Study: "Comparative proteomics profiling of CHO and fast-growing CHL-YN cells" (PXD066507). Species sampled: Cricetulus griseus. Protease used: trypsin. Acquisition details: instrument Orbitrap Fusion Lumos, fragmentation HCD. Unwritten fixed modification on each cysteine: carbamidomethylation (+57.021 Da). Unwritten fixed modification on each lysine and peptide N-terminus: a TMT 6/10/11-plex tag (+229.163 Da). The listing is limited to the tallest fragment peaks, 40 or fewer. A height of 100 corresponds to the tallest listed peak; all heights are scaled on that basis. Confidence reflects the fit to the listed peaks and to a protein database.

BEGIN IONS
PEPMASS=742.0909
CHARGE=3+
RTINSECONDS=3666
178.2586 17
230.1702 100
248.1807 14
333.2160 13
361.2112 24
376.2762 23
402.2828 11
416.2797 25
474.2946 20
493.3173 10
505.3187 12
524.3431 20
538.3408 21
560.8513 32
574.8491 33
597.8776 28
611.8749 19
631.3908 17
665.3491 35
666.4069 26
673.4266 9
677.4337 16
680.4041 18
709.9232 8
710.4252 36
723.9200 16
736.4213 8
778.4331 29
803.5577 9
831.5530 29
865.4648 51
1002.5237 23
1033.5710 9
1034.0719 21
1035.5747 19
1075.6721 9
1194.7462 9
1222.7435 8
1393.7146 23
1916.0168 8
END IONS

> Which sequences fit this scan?
MIKPFFHSLCEK
Confidence: 99%

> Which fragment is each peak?
- y1, 376.2762
- y2, 505.3187
- y3, 665.3491
- y4, 778.4331
- y5, 865.4648
- y6, 1002.5237
- y9, 1393.7146
- b1, 361.2112
- b2, 474.2946
- b3, 831.5530
- b3 2+, 416.2797
- b5, 1075.6721
- b5 2+, 538.3408
- b6, 1222.7435
- b6 2+, 611.8749
- b7 2+, 680.4041
- b8 2+, 723.9200
- a1, 333.2160
- a3, 803.5577
- a6, 1194.7462
- precursor-NH3 3+, 736.4213
- whole tag, 230.1702

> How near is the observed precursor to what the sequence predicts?
Compared with the calculated m/z (742.0912), the error amounts to -0.4 ppm.